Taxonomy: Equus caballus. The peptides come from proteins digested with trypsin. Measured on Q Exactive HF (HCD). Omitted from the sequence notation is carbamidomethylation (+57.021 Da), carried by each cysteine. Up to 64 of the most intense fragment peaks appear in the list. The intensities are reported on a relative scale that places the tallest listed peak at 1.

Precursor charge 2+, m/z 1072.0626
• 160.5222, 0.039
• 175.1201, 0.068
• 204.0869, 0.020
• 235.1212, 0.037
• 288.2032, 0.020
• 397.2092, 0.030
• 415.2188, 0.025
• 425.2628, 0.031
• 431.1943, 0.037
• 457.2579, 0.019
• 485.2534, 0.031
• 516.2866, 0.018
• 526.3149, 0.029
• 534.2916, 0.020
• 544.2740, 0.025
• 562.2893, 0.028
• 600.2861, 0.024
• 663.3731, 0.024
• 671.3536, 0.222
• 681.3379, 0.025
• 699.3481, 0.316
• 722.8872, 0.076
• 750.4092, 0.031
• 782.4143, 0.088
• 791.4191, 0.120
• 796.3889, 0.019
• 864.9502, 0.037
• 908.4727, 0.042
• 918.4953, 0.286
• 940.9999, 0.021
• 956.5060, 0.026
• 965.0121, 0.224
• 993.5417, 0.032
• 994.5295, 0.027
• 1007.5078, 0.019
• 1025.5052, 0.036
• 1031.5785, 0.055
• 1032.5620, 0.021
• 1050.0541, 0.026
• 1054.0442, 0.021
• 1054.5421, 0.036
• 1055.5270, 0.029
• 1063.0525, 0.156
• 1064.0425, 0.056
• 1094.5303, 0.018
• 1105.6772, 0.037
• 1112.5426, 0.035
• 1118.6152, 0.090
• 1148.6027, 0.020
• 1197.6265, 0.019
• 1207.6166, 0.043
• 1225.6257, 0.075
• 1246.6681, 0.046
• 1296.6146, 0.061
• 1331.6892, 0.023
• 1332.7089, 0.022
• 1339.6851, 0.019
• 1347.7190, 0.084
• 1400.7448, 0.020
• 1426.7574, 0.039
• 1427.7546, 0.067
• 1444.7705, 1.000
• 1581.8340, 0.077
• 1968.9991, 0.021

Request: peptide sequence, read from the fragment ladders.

For the precursor at m/z 1072.0626 in charge state 2+, the neutral mass is 2142.111 Da.

y ions in order from the C-terminus, measured from water plus a proton (19.018):
y1 175.1201: +156.1023 = R
y2 288.2032: +113.0831 = L/I
y3 425.2628: +137.0596 = H
y4 526.3149: +101.0521 = T
y5 663.3731: +137.0582 = H
y6 750.4092: +87.0361 = S
y8 918.4953: +168.0861 = possibly A + P
y9 1031.5785: +113.0832 = L/I
y10 1118.6152: +87.0367 = S
y11 1246.6681: +128.0529 = Q
y12 1347.7190: +101.0509 = T
y13 1444.7705: +97.0515 = P
y14 1581.8340: +137.0635 = H
Going from the last y ion to the whole peptide (MH+): 561.28 = an unassigned stretch

Start at 1.007 (a proton) and follow the b series from the N-terminus:
b(n) 415.2188: +414.2115 = an unassigned stretch
b(n) 562.2893: +147.0705 = F
b(n) 699.3481: +137.0588 = H
b(n) 1025.5052: +326.1571 = an unassigned stretch
b(n) 1112.5426: +87.0374 = S
b(n) 1225.6257: +113.0831 = L/I
b(n) 1968.9991: +743.3734 = an unassigned stretch
Beyond the last b ion, up to the whole peptide (MH+, less water): 156.11 = R

What the steps support is <gap 414.2115>FHPTQSL<gap 168.0861>SHTHLR; they leave the rest open. Any L could be I.

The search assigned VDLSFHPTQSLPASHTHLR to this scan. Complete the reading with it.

414.2115 = VDLS (calculated 414.211)
168.0861 = PA (calculated 168.090)
Calculated mass 2142.097 Da; observed 2142.111 Da.

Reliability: very strong, 99%
Peaks accounted for: y1 = 175.1201 | int HP = 235.1212 | y2 = 288.2032 | b4-H2O = 397.2092 | b4 = 415.2188 | y3 = 425.2628 | int LSFH = 485.2534 | y9++ = 516.2866 | y4 = 526.3149 | a5 = 534.2916 | b5-H2O = 544.2740 | b5 = 562.2893 | y5 = 663.3731 | a6 = 671.3536 | b6-H2O = 681.3379 | b6 = 699.3481 | y13++ = 722.8872 | y6 = 750.4092 | y14-H2O++ = 782.4143 | y14++ = 791.4191 | y15++ = 864.9502 | y16++ = 908.4727 | y8 = 918.4953 | y17-NH3++ = 956.5060 | y17++ = 965.0121 | b9-H2O = 1007.5078 | b9 = 1025.5052 | y9 = 1031.5785 | prec-H2O++ = 1063.0525 | b10-H2O = 1094.5303 | b10 = 1112.5426 | y10 = 1118.6152 | a11 = 1197.6265 | b11-H2O = 1207.6166 | b11 = 1225.6257 | y11 = 1246.6681 | y12 = 1347.7190 | y13-H2O = 1426.7574 | y13-NH3 = 1427.7546 | y13 = 1444.7705 | y14 = 1581.8340 | b18 = 1968.9991